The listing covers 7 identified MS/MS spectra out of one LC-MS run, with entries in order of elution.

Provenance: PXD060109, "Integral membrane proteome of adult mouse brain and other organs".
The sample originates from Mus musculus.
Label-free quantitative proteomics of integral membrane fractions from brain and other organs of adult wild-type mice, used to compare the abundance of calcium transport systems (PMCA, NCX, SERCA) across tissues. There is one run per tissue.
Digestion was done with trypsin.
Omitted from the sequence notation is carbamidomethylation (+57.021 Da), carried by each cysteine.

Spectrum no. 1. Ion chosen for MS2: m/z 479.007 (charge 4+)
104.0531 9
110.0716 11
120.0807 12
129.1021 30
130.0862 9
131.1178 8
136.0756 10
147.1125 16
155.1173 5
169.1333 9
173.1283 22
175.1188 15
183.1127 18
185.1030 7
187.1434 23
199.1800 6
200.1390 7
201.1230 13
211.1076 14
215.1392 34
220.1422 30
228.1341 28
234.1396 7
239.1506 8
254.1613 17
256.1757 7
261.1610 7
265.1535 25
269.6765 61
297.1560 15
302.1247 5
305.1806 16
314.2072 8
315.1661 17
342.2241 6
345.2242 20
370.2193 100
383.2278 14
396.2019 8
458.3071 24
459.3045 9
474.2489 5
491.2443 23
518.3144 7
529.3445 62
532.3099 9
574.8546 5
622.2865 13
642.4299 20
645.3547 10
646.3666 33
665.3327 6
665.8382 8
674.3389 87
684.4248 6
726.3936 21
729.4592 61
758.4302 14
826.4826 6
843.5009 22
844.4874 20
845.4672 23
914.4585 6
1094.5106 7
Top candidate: VRNPVPRPFLDMGEGTK 0.99
Molecular formula: C84H137N25O24S
Theoretical neutral mass: 1911.9989 Da
Source protein: B-cell antigen receptor complex-associated protein alpha chain (Cd79a, P11911)
Position in protein: 119-135
Organism: Mus musculus
Residues whose order the peaks leave open: V1-R2, P6-R7, P8-F9, L10-D11, G13-E14, G15-T16
Fragment assignments:
104.0531 9 M immonium
110.0716 11 ?
120.0807 12 b2-NH3++
129.1021 30 y1-H2O
130.0862 9 y1-NH3
131.1178 8 ?
136.0756 10 ?
147.1125 16 y1
155.1173 5 ?
169.1333 9 ?
173.1283 22 ?
175.1188 15 ?
183.1127 18 ?
185.1030 7 ?
187.1434 23 ?
199.1800 6 ?
200.1390 7 ?
201.1230 13 ?
211.1076 14 ?
215.1392 34 ?
220.1422 30 ?
228.1341 28 ?
234.1396 7 b4++
239.1506 8 b2-NH3
254.1613 17 ?
256.1757 7 b2
261.1610 7 ?
265.1535 25 ?
269.6765 61 ?
297.1560 15 ?
302.1247 5 ?
305.1806 16 y3
314.2072 8 ?
315.1661 17 ?
342.2241 6 a3
345.2242 20 ?
370.2193 100 b3
383.2278 14 ?
396.2019 8 ?
458.3071 24 ?
459.3045 9 ?
474.2489 5 ?
491.2443 23 y5
518.3144 7 ?
529.3445 62 ?
532.3099 9 b9++
574.8546 5 ?
622.2865 13 y6
642.4299 20 ?
645.3547 10 ?
646.3666 33 b11++
665.3327 6 y12-H2O++
665.8382 8 y12-H2O++ iso1
674.3389 87 y12++
684.4248 6 ?
726.3936 21 PRPFLD internal
729.4592 61 ?
758.4302 14 ?
826.4826 6 ?
843.5009 22 ?
844.4874 20 ?
845.4672 23 ?
914.4585 6 ?
1094.5106 7 y10
Likely co-fragmented peptide: LNSLAIGLR (2+), giving y1 175.1188, b2 228.1341, b3 315.1661, y3 345.2242, y4 458.3071, y5 529.3445, y6 642.4299, y7 729.4592, y8 843.5009

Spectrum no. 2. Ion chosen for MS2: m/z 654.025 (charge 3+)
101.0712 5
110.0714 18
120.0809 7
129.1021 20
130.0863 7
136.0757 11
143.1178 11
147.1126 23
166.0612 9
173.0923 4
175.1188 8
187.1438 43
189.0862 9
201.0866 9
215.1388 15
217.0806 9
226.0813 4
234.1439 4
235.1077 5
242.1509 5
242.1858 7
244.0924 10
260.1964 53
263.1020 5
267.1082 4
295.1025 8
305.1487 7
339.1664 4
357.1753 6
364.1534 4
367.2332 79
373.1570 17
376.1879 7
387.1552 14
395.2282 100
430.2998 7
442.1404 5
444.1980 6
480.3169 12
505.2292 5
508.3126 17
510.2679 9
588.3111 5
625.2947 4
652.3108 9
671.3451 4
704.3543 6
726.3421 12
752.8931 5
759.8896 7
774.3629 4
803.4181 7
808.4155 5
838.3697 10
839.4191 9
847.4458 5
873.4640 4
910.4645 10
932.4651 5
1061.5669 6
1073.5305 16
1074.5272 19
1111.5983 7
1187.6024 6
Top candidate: TILQTDQVLTDKEIQSK 0.90
Molecular formula: C84H146N22O31
Theoretical neutral mass: 1959.0524 Da
Source protein: Guanylate-binding protein 5 (Gbp5, Q8CFB4)
Position in protein: 473-489
Organism: Mus musculus
Residues whose order the peaks leave open: T1-I2, L3-Q4, T5-V8, L9-T10, D11-Q15
Fragment assignments:
101.0712 5 Q immonium
110.0714 18 ?
120.0809 7 ?
129.1021 20 y1-H2O
130.0863 7 y1-NH3
136.0757 11 ?
143.1178 11 ?
147.1126 23 y1
166.0612 9 ?
173.0923 4 y3-NH3++
175.1188 8 ?
187.1438 43 a2
189.0862 9 ?
201.0866 9 ?
215.1388 15 b2
217.0806 9 ?
226.0813 4 ?
234.1439 4 y2
235.1077 5 ?
242.1509 5 ?
242.1858 7 ?
244.0924 10 ?
260.1964 53 ?
263.1020 5 ?
267.1082 4 ?
295.1025 8 ?
305.1487 7 ?
339.1664 4 ?
357.1753 6 ?
364.1534 4 ?
367.2332 79 ?
373.1570 17 ?
376.1879 7 ?
387.1552 14 ?
395.2282 100 ?
430.2998 7 ?
442.1404 5 ?
444.1980 6 ?
480.3169 12 ?
505.2292 5 ?
508.3126 17 ?
510.2679 9 ?
588.3111 5 ?
625.2947 4 ?
652.3108 9 ?
671.3451 4 ?
704.3543 6 ?
726.3421 12 ?
752.8931 5 y13++
759.8896 7 ?
774.3629 4 ?
803.4181 7 ?
808.4155 5 y14-NH3++
838.3697 10 ?
839.4191 9 ?
847.4458 5 y7
873.4640 4 y15++
910.4645 10 ?
932.4651 5 ?
1061.5669 6 y9
1073.5305 16 ?
1074.5272 19 ?
1111.5983 7 ?
1187.6024 6 ?

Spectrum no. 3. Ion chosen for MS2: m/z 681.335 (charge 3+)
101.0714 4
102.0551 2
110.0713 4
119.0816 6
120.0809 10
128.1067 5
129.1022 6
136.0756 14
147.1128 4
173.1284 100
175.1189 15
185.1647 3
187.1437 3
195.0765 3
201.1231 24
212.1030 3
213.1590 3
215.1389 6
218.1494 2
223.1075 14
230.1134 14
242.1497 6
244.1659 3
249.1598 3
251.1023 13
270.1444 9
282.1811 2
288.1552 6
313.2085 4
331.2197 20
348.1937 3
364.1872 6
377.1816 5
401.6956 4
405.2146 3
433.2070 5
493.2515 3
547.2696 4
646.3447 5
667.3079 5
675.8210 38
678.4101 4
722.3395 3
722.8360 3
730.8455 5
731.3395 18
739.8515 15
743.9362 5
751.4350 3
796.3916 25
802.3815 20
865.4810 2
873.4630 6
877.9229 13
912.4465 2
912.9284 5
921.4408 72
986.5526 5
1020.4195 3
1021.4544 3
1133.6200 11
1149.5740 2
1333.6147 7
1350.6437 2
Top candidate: SISYIQPNTVCFWDRR 0.90
Molecular formula: C91H136N26O26S
Theoretical neutral mass: 2040.9840 Da
Source protein: Myeloid-associated differentiation marker (Myadm, O35682)
Position in protein: 276-291
Organism: Mus musculus
Residues whose order the peaks leave open: S1-I2, P7-D14
Fragment assignments:
101.0714 4 Q immonium
102.0551 2 ?
110.0713 4 ?
119.0816 6 ?
120.0809 10 F immonium
128.1067 5 ?
129.1022 6 ?
136.0756 14 Y immonium
147.1128 4 ?
173.1284 100 a2
175.1189 15 y1
185.1647 3 ?
187.1437 3 ?
195.0765 3 ?
201.1231 24 b2
212.1030 3 PN internal
213.1590 3 ?
215.1389 6 ?
218.1494 2 ?
223.1075 14 SY-CO internal
230.1134 14 ?
242.1497 6 IQ internal
244.1659 3 ?
249.1598 3 ?
251.1023 13 SY internal
270.1444 9 b3-H2O
282.1811 2 ?
288.1552 6 b3
313.2085 4 y2-H2O
331.2197 20 y2
348.1937 3 ?
364.1872 6 ISY internal
377.1816 5 ?
401.6956 4 ?
405.2146 3 YIQ internal
433.2070 5 b4-H2O
493.2515 3 ?
547.2696 4 ?
646.3447 5 ?
667.3079 5 y10-NH3++
675.8210 38 y10++
678.4101 4 ?
722.3395 3 ?
722.8360 3 ?
730.8455 5 y11-H2O++
731.3395 18 y11-NH3++
739.8515 15 y11++
743.9362 5 ?
751.4350 3 ?
796.3916 25 y12++
802.3815 20 ?
865.4810 2 ?
873.4630 6 ?
877.9229 13 y13++
912.4465 2 ?
912.9284 5 y14-NH3++
921.4408 72 y14++
986.5526 5 ?
1020.4195 3 ?
1021.4544 3 ?
1133.6200 11 ?
1149.5740 2 ?
1333.6147 7 y10-NH3
1350.6437 2 y10
Likely co-fragmented peptide: TQFLNIVVDDAK (2+), giving y1 147.1128, y2 218.1494, b2 230.1134, b3 377.1816, y5 547.2696, y6 646.3447, y8 873.4630, y9 986.5526, y10 1133.6200

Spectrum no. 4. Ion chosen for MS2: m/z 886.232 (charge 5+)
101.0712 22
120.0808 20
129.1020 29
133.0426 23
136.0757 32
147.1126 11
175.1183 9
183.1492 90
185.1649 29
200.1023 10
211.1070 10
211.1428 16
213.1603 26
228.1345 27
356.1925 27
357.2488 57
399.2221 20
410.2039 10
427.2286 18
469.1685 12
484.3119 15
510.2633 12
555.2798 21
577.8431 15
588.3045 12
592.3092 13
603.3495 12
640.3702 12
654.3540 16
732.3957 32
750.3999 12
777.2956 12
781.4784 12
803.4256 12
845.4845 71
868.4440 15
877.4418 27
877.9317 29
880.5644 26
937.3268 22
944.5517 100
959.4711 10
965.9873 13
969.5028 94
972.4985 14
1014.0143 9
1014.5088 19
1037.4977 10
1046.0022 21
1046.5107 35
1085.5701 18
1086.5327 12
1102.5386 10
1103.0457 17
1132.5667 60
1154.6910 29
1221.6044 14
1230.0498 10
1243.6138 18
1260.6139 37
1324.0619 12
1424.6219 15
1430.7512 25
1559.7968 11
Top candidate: LNQATVTSNRPGLFYGQCSEICGSNHSFM(+15.99)PIVLEM(+15.99)VPLK 0.90
Molecular formula: C192H304N52O60S4
Theoretical neutral mass: 4426.1218 Da
Residues whose order the peaks leave open: L1-N2, T5-R10, P11-F14, Y15-E20, G23-M29, P30-I31, M35-V36, P37-L38
Fragment assignments:
101.0712 22 Q immonium
120.0808 20 F immonium
129.1020 29 y1-H2O
133.0426 23 C(cam) immonium
136.0757 32 Y immonium
147.1126 11 y1
175.1183 9 ?
183.1492 90 ?
185.1649 29 ?
200.1023 10 ?
211.1070 10 b2-NH3
211.1428 16 ?
213.1603 26 ?
228.1345 27 b2
356.1925 27 b3
357.2488 57 y3
399.2221 20 ?
410.2039 10 b4-NH3
427.2286 18 b4
469.1685 12 ?
484.3119 15 ?
510.2633 12 b5-H2O
555.2798 21 ?
577.8431 15 y10++
588.3045 12 ?
592.3092 13 ?
603.3495 12 y5
640.3702 12 ?
654.3540 16 ?
732.3957 32 y6
750.3999 12 b14++
777.2956 12 ?
781.4784 12 y7-CH4SO
803.4256 12 ?
845.4845 71 y7
868.4440 15 ?
877.4418 27 ?
877.9317 29 ?
880.5644 26 ?
937.3268 22 ?
944.5517 100 y8
959.4711 10 ?
965.9873 13 y17++
969.5028 94 ?
972.4985 14 ?
1014.0143 9 ?
1014.5088 19 ?
1037.4977 10 y18-NH3++
1046.0022 21 y18++
1046.5107 35 y18++ iso1
1085.5701 18 b10
1086.5327 12 ?
1102.5386 10 y19++
1103.0457 17 y19++ iso1
1132.5667 60 ?
1154.6910 29 y10
1221.6044 14 ?
1230.0498 10 ?
1243.6138 18 ?
1260.6139 37 ?
1324.0619 12 ?
1424.6219 15 ?
1430.7512 25 y12-H2O
1559.7968 11 ?
Likely co-fragmented peptide: VLEGLQYPFAVTSYGK (2+), giving b2 213.1603, b4 399.2221, y5 555.2798, b7 803.4256, y9 969.5028, y10 1132.5667

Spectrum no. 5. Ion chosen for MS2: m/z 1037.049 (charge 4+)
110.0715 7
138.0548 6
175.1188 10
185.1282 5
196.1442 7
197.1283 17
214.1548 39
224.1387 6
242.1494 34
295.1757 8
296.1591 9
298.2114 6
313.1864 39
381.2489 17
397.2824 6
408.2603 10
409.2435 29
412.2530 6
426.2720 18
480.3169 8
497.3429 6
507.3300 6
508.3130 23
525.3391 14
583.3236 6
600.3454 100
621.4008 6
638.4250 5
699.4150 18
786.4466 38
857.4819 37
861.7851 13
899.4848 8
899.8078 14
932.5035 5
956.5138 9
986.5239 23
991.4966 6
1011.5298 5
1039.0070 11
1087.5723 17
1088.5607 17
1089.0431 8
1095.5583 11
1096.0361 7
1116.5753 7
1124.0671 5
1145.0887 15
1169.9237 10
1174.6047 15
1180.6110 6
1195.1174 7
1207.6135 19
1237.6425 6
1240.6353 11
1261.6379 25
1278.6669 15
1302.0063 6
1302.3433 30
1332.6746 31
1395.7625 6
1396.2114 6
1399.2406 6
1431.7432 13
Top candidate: QLALVLCTVDSRPPAQLTLSHGDQLVASSTEASVPNTLR 0.99
Molecular formula: C177H298N52O60S
Theoretical neutral mass: 4144.1587 Da
Source protein: Sialoadhesin (Siglec1, Q62230)
Position in protein: 1183-1221
Organism: Mus musculus
Residues whose order the peaks leave open: Q1-L2, T8-D10, S11-S20, H21-L25, P35-L38
Fragment assignments:
110.0715 7 H immonium
138.0548 6 ?
175.1188 10 y1
185.1282 5 LA internal
196.1442 7 ?
197.1283 17 VP internal
214.1548 39 a2
224.1387 6 b2-H2O
242.1494 34 b2
295.1757 8 b3-H2O
296.1591 9 b3-NH3
298.2114 6 LAL internal
313.1864 39 b3
381.2489 17 ?
397.2824 6 LALV internal
408.2603 10 b4-H2O
409.2435 29 b4-NH3
412.2530 6 QLVA internal
426.2720 18 b4
480.3169 8 ?
497.3429 6 a5
507.3300 6 b5-H2O
508.3130 23 b5-NH3
525.3391 14 b5
583.3236 6 y5-NH3
600.3454 100 y5
621.4008 6 b6-NH3
638.4250 5 b6
699.4150 18 y6
786.4466 38 y7
857.4819 37 y8
861.7851 13 ?
899.4848 8 ?
899.8078 14 ?
932.5035 5 ?
956.5138 9 ?
986.5239 23 y9
991.4966 6 y19++
1011.5298 5 y29+++
1039.0070 11 ?
1087.5723 17 y10
1088.5607 17 ?
1089.0431 8 ?
1095.5583 11 ?
1096.0361 7 ?
1116.5753 7 y32+++
1124.0671 5 ?
1145.0887 15 ?
1169.9237 10 y33+++
1174.6047 15 y11
1180.6110 6 ?
1195.1174 7 ?
1207.6135 19 y34+++
1237.6425 6 ?
1240.6353 11 y35+++
1261.6379 25 y12
1278.6669 15 ?
1302.0063 6 y37+++
1302.3433 30 ?
1332.6746 31 y13
1395.7625 6 ?
1396.2114 6 ?
1399.2406 6 ?
1431.7432 13 y14

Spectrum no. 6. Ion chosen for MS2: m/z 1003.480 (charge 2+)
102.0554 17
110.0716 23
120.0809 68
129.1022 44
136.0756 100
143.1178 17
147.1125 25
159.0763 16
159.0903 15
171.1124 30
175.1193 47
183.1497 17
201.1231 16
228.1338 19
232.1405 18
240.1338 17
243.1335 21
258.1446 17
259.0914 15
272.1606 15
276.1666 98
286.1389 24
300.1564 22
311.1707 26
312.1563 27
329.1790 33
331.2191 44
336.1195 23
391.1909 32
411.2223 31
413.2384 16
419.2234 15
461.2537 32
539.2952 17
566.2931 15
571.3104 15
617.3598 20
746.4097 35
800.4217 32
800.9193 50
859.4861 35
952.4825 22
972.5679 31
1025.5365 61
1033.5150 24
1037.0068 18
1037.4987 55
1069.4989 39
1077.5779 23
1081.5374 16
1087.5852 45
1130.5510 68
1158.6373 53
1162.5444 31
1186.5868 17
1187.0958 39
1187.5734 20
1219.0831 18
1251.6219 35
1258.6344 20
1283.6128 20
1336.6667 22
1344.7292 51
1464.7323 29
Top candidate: DGLNDM(+15.99)WADLLELIDTR 0.99
Molecular formula: C86H136N22O31S
Theoretical neutral mass: 2004.9463 Da
Source protein: Spectrin beta chain, erythrocytic (Sptb, P15508)
Position in protein: 1764-1780
Organism: Mus musculus
Residues whose order the peaks leave open: D1-L3, N4-M6
Fragment assignments:
102.0554 17 E immonium
110.0716 23 ?
120.0809 68 ?
129.1022 44 ?
136.0756 100 ?
143.1178 17 ?
147.1125 25 ?
159.0763 16 ?
159.0903 15 W immonium
171.1124 30 ?
175.1193 47 y1
183.1497 17 ?
201.1231 16 ?
228.1338 19 ?
232.1405 18 ?
240.1338 17 ?
243.1335 21 ?
258.1446 17 a3
259.0914 15 ?
272.1606 15 ?
276.1666 98 y2
286.1389 24 b3
300.1564 22 ADL internal
311.1707 26 ?
312.1563 27 ?
329.1790 33 ?
331.2191 44 ?
336.1195 23 ?
391.1909 32 y3
411.2223 31 ?
413.2384 16 ADLL internal
419.2234 15 ?
461.2537 32 ?
539.2952 17 ?
566.2931 15 ?
571.3104 15 y10-NH3++
617.3598 20 y5
746.4097 35 y6
800.4217 32 ?
800.9193 50 ?
859.4861 35 y7
952.4825 22 ?
972.5679 31 y8
1025.5365 61 ?
1033.5150 24 ?
1037.0068 18 ?
1037.4987 55 ?
1069.4989 39 ?
1077.5779 23 ?
1081.5374 16 ?
1087.5852 45 y9
1130.5510 68 ?
1158.6373 53 y10
1162.5444 31 ?
1186.5868 17 ?
1187.0958 39 ?
1187.5734 20 ?
1219.0831 18 ?
1251.6219 35 ?
1258.6344 20 ?
1283.6128 20 ?
1336.6667 22 ?
1344.7292 51 y11
1464.7323 29 ?

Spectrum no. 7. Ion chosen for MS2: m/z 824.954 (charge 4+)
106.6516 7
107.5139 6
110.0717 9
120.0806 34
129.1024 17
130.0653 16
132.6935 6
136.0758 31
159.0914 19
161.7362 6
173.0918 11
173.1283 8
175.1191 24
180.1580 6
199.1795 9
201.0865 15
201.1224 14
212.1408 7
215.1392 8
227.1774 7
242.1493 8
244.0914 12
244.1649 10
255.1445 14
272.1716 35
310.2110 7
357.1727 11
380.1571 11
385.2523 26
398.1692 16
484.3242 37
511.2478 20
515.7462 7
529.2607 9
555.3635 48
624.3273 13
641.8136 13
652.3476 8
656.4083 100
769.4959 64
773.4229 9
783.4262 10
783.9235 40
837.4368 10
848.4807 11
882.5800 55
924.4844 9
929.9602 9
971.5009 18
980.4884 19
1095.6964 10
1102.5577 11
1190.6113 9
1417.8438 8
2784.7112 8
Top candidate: EAASGLLQGGPALGHALEWTLENVLLTAVLPR 0.90
Molecular formula: C149H242N40O44
Theoretical neutral mass: 3295.7929 Da
Source protein: Collagen alpha-4(VI) chain (Col6a4, A2AX52)
Position in protein: 2067-2098
Organism: Mus musculus
Residues whose order the peaks leave open: E1-A2, A3-L6, L7-W19, L21-E22, N23-V24
Fragment assignments:
106.6516 7 ?
107.5139 6 ?
110.0717 9 H immonium
120.0806 34 ?
129.1024 17 ?
130.0653 16 ?
132.6935 6 ?
136.0758 31 ?
159.0914 19 W immonium
161.7362 6 ?
173.0918 11 a2
173.1283 8 ?
175.1191 24 y1
180.1580 6 ?
199.1795 9 LL-CO internal
201.0865 15 b2
201.1224 14 ?
212.1408 7 ?
215.1392 8 TL internal
227.1774 7 LL internal
242.1493 8 LQ internal
244.0914 12 EN internal
244.1649 10 ?
255.1445 14 y2-NH3
272.1716 35 y2
310.2110 7 VLP internal
357.1727 11 ?
380.1571 11 ?
385.2523 26 y3
398.1692 16 b5-H2O
484.3242 37 y4
511.2478 20 b6-H2O
515.7462 7 ?
529.2607 9 b6
555.3635 48 y5
624.3273 13 b7-H2O
641.8136 13 ?
652.3476 8 ?
656.4083 100 y6
769.4959 64 y7
773.4229 9 ?
783.4262 10 ?
783.9235 40 ?
837.4368 10 ?
848.4807 11 ?
882.5800 55 y8
924.4844 9 ?
929.9602 9 b19++
971.5009 18 b20-H2O++
980.4884 19 b20++
1095.6964 10 y10
1102.5577 11 ?
1190.6113 9 ?
1417.8438 8 ?
2784.7112 8 ?